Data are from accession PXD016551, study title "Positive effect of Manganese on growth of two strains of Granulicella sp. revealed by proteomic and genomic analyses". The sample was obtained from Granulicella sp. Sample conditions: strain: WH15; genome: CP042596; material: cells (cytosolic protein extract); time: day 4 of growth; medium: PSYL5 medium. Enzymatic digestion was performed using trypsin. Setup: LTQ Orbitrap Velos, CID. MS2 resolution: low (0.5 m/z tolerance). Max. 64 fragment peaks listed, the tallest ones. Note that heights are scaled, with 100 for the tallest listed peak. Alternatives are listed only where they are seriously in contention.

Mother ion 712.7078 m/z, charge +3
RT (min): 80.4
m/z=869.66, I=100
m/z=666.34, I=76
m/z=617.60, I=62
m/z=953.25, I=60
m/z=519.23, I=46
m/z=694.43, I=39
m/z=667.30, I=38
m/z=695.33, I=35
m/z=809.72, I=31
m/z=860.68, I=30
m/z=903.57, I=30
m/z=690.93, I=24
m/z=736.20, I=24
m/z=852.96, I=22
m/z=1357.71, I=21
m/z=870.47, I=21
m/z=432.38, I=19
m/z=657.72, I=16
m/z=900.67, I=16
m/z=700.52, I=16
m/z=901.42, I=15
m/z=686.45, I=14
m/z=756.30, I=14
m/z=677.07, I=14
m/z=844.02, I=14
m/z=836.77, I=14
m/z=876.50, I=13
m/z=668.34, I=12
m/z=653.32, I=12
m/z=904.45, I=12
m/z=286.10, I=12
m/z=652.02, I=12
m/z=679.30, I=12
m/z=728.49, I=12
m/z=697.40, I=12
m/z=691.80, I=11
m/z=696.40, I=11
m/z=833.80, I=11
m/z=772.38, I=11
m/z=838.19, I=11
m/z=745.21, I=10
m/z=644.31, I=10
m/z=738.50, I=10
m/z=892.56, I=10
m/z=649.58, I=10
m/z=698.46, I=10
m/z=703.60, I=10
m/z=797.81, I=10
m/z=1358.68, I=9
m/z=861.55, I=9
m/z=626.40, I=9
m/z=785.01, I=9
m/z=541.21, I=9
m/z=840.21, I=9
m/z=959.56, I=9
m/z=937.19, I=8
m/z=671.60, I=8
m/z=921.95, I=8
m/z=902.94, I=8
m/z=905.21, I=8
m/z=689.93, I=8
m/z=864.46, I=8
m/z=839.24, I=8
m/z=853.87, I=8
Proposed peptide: AVDLPFLM(ox)PIEDIFSISGR
P(correct): 90%
Elemental formula: C98H154N22O29S | Theoretical neutral mass: 2135.0973 Da | Backbone bonds with an ion: 9 of 18 | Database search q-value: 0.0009 | Protein: Elongation factor Tu (tuf, A0A7W7ZAR6)
Peaks accounted for: 286.10 b3, 432.38 y4, 519.23 y5, 617.60 y11++, 666.34 y6, 667.30 y6 isotope, 679.30 b12++, 690.93 y12++, 728.49 a7, 736.20 b13++, 738.50 b7-H2O or y13-H2O++, 756.30 b7, 809.72 b14++, 844.02 b15-H2O++, 852.96 b15++, 860.68 y15-H2O++, 869.66 y15++, 876.50 y8-H2O, 900.67 b16-H2O++, 903.57 b8, 904.45 b8 isotope, 953.25 b17++, 1357.71 b12, 1358.68 b12 isotope